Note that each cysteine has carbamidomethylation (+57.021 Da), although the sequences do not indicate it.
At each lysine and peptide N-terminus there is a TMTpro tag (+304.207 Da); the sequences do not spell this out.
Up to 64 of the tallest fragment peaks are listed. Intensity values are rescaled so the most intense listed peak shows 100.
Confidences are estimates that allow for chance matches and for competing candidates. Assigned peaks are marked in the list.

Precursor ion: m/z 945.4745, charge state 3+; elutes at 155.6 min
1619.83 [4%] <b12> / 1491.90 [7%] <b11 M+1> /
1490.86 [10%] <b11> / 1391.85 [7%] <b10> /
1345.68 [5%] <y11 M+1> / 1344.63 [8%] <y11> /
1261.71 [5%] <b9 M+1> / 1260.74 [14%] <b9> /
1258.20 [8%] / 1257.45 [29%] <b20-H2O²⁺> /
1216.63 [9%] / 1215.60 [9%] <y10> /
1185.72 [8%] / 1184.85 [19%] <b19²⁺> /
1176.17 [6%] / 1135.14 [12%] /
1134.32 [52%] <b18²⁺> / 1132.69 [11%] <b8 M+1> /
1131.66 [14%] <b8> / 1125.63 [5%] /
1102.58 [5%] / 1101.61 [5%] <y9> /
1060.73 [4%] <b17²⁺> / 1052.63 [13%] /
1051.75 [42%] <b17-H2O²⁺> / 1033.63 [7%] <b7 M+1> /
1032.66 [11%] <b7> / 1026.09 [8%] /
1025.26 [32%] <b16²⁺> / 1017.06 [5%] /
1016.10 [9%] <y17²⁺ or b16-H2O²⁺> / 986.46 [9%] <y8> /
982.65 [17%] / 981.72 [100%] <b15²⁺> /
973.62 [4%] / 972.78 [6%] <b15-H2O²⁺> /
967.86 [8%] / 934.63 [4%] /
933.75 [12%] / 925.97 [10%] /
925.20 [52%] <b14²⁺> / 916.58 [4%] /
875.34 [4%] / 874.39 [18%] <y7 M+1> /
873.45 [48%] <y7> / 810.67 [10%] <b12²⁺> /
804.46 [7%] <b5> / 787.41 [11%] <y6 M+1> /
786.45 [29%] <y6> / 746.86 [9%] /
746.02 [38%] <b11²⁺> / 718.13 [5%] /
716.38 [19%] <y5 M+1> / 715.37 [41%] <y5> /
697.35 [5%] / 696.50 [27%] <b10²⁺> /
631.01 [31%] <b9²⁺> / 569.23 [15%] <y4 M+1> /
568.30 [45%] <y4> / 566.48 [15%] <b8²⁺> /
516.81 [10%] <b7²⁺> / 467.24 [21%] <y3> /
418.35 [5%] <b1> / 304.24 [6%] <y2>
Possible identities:
1. ISAEVEVVEMVENDISAFTYER (prob. 99%)
Modifications: only the fixed ones
Chemical formula: C118[13C]7H197N27[15N]2O43S
Theoretical neutral mass: 2833.4016 Da
Precursor error: +0.0 ppm
Intensity explained: 84%
Bond coverage: 16 of 21
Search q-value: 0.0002
Precursor neutral mass: 2833.402 Da
Residues whose order the peaks leave open: S2-V5, E6-V7, E21-R22

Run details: The sample was taken from Homo sapiens. Proteins were proteolysed with trypsin. MS2 spectra: CID, acquired on Orbitrap Fusion. Fragment tolerance: 0.5 m/z.